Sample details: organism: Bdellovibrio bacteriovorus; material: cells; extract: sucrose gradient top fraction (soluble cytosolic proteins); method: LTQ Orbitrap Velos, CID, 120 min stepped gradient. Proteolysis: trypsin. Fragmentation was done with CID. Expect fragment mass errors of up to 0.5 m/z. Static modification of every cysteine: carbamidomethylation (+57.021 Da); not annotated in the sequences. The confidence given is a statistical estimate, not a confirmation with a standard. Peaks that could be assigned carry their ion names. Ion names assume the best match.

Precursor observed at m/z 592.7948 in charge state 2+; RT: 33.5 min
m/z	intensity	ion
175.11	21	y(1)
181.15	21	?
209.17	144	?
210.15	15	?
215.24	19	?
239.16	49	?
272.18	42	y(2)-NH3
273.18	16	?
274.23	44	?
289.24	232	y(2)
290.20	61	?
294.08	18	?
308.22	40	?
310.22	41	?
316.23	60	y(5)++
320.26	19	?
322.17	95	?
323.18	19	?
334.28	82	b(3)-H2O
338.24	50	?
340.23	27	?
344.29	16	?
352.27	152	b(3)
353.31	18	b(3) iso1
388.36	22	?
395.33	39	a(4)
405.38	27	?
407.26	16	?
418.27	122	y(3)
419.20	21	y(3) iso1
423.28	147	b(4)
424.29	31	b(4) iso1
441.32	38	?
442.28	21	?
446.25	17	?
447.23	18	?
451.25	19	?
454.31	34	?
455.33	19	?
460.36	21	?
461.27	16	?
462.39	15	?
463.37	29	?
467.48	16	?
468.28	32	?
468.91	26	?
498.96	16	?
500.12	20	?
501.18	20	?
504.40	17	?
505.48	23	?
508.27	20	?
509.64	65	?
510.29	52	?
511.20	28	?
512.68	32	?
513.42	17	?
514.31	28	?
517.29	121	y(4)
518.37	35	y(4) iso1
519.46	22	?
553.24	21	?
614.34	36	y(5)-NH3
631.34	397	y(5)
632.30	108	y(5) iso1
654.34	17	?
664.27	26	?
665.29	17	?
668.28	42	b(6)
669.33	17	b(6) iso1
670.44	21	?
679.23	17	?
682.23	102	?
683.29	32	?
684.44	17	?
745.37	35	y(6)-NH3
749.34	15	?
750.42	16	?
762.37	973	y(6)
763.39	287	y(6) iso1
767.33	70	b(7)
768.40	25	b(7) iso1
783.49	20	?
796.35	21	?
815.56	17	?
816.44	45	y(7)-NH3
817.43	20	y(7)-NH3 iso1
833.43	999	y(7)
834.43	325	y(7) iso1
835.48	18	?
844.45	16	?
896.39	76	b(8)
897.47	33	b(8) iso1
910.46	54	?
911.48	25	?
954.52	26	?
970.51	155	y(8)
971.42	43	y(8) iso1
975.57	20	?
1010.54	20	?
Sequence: ITHAMNVENR
Probability: 99%
PTMs: none
Formula: C48H81N17O16S
Calculated monoisotopic mass: 1183.5768 Da
Precursor mass error: -1.5 ppm
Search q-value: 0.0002
From protein: ABC transporter substrate-binding protein (B9G79_02405, A0A1Z3N540)
Position in protein: 163-172
Order not shown by the fragments: I1-T2